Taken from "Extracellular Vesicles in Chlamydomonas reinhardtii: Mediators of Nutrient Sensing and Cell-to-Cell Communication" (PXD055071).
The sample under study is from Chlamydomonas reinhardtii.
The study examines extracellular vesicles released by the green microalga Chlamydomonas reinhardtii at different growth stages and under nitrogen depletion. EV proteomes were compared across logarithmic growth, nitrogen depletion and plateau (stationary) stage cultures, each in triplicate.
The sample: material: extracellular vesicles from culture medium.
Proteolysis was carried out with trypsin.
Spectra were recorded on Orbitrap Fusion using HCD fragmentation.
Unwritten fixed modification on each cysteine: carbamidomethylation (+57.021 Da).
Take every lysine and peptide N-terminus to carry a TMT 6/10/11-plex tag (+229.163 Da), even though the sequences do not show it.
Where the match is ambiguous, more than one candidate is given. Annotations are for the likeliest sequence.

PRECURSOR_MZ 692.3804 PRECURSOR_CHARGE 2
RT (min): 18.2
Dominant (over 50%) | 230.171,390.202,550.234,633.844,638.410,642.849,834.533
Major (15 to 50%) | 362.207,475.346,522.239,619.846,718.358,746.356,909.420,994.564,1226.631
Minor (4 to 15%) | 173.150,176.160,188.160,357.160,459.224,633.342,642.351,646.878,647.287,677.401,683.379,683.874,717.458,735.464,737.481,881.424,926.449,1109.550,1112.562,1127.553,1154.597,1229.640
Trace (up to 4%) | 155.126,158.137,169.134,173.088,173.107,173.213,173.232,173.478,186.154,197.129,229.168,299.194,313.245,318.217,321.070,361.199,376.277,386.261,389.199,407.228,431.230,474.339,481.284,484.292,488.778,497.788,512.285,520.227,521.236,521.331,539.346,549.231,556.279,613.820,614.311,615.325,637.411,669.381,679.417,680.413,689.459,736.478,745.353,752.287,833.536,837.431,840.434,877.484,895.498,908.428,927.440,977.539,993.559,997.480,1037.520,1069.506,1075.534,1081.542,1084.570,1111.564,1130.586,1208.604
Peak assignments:
475.346 → y2
638.410 → y3
737.481 → y4
834.533 → y5
994.564 → y6
497.788 → y6^2
390.202 → b1
550.234 → b2
647.287 → b3
746.356 → b4
909.420 → b5
633.844 → b6^2
977.539 → y6-NH3
362.207 → a1
522.239 → a2
718.358 → a4
881.424 → a5
683.379 → prec-H2O^2
683.874 → prec-NH3^2
169.134 → internal PV-CO
197.129 → internal PV
357.160 → internal CPV
520.227 → internal CPVY
521.331 → internal YK
717.458 → internal PVYK
230.171 → whole tag
ID: CCPVYKV
P(correct): 99%
Formula: C56[13C]8H104N12[15N]2O15S2
Calculated monoisotopic mass: 1382.7456 Da
Matched intensity: 65%
Cleavages seen: 6 of 6
Protein match: Pherophorin domain-containing protein (CHLRE_09g396100v5, A0A2K3DD77)
Taxon: Chlamydomonas reinhardtii
Neutral mass: 1382.746 Da